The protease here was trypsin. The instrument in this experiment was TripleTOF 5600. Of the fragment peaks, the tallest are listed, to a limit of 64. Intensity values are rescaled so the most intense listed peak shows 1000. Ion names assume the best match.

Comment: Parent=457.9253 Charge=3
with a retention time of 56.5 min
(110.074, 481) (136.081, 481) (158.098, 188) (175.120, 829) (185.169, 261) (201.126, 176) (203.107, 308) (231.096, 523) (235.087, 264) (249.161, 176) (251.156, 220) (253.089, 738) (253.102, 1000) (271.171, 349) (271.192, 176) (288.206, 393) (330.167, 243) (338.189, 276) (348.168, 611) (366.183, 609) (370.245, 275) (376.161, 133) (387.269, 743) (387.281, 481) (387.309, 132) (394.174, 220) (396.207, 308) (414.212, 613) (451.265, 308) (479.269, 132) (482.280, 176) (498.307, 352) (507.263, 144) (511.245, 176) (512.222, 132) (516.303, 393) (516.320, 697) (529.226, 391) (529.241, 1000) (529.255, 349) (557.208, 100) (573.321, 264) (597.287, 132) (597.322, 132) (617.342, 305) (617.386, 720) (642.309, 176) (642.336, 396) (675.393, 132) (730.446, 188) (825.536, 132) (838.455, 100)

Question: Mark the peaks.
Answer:
  175.12 y1
  249.16 a2
  288.21 y2
  330.17 int(TEV)
  370.25 y3-NH3
  387.27 y3
  396.21 b3-H2O
  414.21 b3
  498.31 y4-H2O
  516.32 y4
  529.24 b4
  642.34 b5
  730.45 y6
  838.46 b7-H2O

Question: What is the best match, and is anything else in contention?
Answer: YLHDIITEVIR [99%]

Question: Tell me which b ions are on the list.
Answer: b3, b4 and b5.

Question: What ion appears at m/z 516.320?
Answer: m/z 516.320 represents y4, namely the last 4 residues (EVIR), charge 1+.

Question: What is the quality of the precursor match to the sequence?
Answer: Taking 457.9259 as the calculated m/z, the error equals -1.3 ppm.